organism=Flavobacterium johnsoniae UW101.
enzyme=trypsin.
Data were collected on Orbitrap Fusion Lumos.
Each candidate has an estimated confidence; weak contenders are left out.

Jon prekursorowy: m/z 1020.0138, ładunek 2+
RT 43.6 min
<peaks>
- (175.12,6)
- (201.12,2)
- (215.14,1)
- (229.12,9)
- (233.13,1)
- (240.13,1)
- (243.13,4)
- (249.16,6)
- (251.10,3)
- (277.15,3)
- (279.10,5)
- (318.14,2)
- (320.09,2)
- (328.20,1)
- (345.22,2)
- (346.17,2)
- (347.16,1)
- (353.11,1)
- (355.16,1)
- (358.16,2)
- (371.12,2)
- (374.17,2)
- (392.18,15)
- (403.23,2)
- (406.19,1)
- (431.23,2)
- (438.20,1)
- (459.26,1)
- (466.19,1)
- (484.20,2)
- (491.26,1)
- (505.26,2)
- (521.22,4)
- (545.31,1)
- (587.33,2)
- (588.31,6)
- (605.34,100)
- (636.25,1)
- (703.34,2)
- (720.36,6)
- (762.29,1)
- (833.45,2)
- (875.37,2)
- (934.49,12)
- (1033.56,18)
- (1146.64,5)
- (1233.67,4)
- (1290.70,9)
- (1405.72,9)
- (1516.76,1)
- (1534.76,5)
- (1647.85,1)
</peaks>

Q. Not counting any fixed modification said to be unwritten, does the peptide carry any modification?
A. No reportable modification.

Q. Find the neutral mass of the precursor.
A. (m/z − 1.00728) × 2 = 2038.013 Da.

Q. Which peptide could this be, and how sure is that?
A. IDYLEDGSIVTIDPYGIR
Certainty: 0.99
Other candidates: none found

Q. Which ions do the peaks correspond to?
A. 175.12: y1, 201.12: a2, 215.14: internal TI, 229.12: b2, 243.13: internal LE, 249.16: internal YL-CO, 251.10: internal DY-CO, 277.15: internal YL, 279.10: internal DY, 318.14: internal PYG, 328.20: y3-NH3, 345.22: y3, 358.16: internal LED, 374.17: b3-H2O, 392.18: b3, 406.19: internal YLE, 431.23: internal PYGI, 491.26: y4-NH3, 505.26: b4, 521.22: internal DYLE, 588.31: y5-NH3, 605.34: y5, 703.34: y6-NH3, 720.36: y6, 833.45: y7, 875.37: b8-H2O, 934.49: y8, 1033.56: y9, 1146.64: y10, 1233.67: y11, 1290.70: y12, 1405.72: y13, 1516.76: y14-H2O, 1534.76: y14, 1647.85: y15

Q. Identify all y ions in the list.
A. y1, y3, y5, y6, y7, y8, y9, y10, y11, y12, y13, y14 and y15.

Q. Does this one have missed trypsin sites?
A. No missed sites.

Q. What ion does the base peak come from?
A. m/z 605.34 is identified as y5, representing the last 5 residues (PYGIR), charge 1+.